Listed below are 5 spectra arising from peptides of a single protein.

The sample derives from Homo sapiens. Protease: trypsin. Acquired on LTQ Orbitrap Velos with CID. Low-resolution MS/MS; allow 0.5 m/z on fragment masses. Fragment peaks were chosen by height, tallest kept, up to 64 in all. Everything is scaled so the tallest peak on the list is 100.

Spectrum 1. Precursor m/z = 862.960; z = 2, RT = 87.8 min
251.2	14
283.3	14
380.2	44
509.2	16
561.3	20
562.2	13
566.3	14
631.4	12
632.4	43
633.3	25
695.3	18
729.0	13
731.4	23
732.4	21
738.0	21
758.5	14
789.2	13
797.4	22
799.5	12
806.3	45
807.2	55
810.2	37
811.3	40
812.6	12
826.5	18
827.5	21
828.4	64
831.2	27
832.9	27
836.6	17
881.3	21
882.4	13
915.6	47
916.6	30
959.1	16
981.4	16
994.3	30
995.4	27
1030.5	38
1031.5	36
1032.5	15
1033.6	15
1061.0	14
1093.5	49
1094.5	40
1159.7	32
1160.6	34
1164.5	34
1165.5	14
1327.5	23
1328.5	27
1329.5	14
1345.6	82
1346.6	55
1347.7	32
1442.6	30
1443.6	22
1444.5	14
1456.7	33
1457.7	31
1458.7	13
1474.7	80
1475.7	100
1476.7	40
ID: LHEWEDALVAYDK[+4.0251]K[+4.0251]
Reliability: secure, 99%
Alternative assignments: none close
What each peak is: 1345.6 is y11; 1474.7 is y12; 1346.6 is y11 M+1; 1093.5 is b9; 915.6 is y8; 806.3 is y13++; 380.2 is b3 or y3-H2O; 632.4 is y5; 1094.5 is b9 M+1; 1030.5 is y9; 810.2 is b6; 1164.5 is b10; 1159.7 is y10; 994.3 is b8; 1442.6 is b12; 916.6 is y8 M+1; 1328.5 is y11-NH3; 1327.5 is b11; 731.4 is y6; 797.4 is y13-H2O++; 1443.6 is b12 M+1; 827.5 is y7-NH3; 881.3 is b7; 738.0 is y12++; 561.3 is y4; 695.3 is b5; 826.5 is y7-H2O; 251.2 is b2; 1329.5 is y11-NH3 M+1; 1165.5 is b10 M+1; 566.3 is b4; 882.4 is b7 M+1; 729.0 is y12-H2O++

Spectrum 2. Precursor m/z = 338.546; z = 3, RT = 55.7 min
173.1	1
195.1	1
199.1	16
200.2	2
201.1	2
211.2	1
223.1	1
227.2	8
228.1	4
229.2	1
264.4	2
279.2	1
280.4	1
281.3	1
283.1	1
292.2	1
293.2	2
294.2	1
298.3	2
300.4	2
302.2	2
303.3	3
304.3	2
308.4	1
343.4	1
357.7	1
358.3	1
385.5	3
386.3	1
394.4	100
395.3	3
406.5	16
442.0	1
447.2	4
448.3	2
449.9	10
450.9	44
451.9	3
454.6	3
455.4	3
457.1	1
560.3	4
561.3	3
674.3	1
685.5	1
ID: ILLNIEHR[+6.0201]
Reliability: secure, 98%
Alternative assignments: none close
What each peak is: 394.4 is y6++; 450.9 is y7++; 199.1 is a2; 227.2 is b2; 560.3 is y4; 447.2 is y3

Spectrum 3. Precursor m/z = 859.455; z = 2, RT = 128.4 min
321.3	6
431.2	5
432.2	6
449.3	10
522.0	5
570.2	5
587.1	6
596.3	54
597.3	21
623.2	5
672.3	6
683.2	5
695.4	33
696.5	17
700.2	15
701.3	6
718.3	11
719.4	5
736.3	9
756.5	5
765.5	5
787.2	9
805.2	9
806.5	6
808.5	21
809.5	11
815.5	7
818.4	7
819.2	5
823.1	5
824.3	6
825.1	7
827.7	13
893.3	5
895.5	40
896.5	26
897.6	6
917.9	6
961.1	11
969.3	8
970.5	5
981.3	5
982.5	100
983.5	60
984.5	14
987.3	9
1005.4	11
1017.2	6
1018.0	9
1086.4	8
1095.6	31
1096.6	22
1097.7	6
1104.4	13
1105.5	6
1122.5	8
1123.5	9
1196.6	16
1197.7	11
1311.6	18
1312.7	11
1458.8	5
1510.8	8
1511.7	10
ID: STAM[+15.9949]DTLSSLVFQLGK[+4.0251]
Reliability: secure, 99%
Alternative assignments: none close
What each peak is: 982.5 is y9; 983.5 is y9 M+1; 596.3 is y5; 895.5 is y8; 695.4 is y6; 1095.6 is y10; 896.5 is y8 M+1; 1096.6 is y10 M+1; 808.5 is y7; 597.3 is y5 M+1; 1311.6 is y12; 696.5 is y6 M+1; 1196.6 is y11; 809.5 is y7 M+1; 718.3 is b7-H2O; 1312.7 is y12 M+1; 1197.7 is y11 M+1; 1005.4 is b10-H2O; 1511.7 is y14-H2O; 449.3 is y4; 736.3 is b7; 805.2 is b8-H2O; 1122.5 is b11; 1510.8 is b14; 321.3 is y3; 432.2 is y4-NH3; 756.5 is y14-H2O++; 765.5 is y14++; 719.4 is b7-H2O M+1; 431.2 is y4-H2O; 1458.8 is y13; 893.3 is b9-NH3; 522.0 is b5; 623.2 is b6

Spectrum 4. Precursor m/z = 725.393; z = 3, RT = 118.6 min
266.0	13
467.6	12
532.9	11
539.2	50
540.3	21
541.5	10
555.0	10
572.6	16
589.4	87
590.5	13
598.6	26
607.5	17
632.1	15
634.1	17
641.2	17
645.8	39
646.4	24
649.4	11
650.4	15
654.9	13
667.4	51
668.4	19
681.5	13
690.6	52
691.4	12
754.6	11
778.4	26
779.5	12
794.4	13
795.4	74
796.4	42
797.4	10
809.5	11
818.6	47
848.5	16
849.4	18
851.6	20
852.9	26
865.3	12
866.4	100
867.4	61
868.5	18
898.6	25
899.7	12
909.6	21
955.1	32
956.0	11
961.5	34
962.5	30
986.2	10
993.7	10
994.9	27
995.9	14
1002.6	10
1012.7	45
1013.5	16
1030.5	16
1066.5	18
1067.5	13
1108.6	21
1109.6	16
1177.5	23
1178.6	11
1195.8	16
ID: AVLALHQDLFSLAQQC[+57.0215]IDK[+4.0251]
Reliability: secure, 99%
Alternative assignments: none close
What each peak is: 866.4 is y7; 589.4 is b11-H2O++; 795.4 is y6; 867.4 is y7 M+1; 690.6 is b13++; 667.4 is y5; 539.2 is y4; 818.6 is b15++; 1012.7 is b18++; 796.4 is y6 M+1; 961.5 is b9; 955.1 is b17++; 778.4 is y6-NH3; 598.6 is b11++ or y10-H2O++; 898.6 is b16++; 1108.6 is b10; 540.3 is y4 M+1; 668.4 is y5 M+1; 1066.5 is y9; 607.5 is y10++ or y15+++; 848.5 is b8; 1109.6 is b10 M+1; 681.5 is b13-H2O++; 654.9 is b12++ or y11-H2O++; 1067.5 is y9 M+1; 779.5 is y6-NH3 M+1; 754.6 is b14++; 809.5 is b15-H2O++; 555.0 is b10++; 1002.6 is y17++

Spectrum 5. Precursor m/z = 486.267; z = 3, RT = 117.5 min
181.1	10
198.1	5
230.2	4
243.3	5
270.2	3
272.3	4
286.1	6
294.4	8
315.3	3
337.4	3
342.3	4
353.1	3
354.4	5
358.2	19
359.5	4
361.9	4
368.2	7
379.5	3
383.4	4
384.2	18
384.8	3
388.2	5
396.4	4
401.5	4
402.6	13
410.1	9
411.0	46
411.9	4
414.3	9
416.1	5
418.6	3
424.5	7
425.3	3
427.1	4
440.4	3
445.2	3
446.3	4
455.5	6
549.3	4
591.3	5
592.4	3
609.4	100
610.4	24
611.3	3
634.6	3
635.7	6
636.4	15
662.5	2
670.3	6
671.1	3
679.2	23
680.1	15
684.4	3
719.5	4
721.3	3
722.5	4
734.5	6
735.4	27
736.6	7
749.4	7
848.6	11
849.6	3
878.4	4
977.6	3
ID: VSK[+4.0251]DDWLEWLR[+6.0201]
Reliability: secure, 99%
Alternative assignments: none close
What each peak is: 609.4 is y4; 735.4 is b6; 610.4 is y4 M+1; 679.2 is y10++; 848.6 is b7; 181.1 is y1; 294.4 is y2; 736.6 is b6 M+1; 368.2 is b6++; 549.3 is b5; 361.9 is y5++; 722.5 is y5; 977.6 is b8; 849.6 is b7 M+1

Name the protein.
Serine/threonine-protein kinase mTOR (MTOR, P42345).